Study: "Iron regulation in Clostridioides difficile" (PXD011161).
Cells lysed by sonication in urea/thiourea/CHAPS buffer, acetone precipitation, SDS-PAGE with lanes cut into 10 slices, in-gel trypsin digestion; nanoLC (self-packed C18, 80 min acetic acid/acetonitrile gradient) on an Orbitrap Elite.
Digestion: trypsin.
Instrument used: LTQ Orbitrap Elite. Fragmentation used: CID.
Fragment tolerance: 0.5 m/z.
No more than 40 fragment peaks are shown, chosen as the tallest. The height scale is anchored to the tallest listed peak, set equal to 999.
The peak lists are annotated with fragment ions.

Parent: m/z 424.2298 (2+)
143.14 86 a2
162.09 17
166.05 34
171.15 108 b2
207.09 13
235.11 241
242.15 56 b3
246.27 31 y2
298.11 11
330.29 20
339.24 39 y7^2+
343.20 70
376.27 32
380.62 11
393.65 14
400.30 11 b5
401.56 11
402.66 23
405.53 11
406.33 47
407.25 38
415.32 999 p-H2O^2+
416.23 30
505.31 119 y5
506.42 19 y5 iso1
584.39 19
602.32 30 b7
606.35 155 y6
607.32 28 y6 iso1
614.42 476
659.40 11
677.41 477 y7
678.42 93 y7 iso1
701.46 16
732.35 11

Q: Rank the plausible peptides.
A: GIATGSDVK
Reliability: high
Alternatives: none found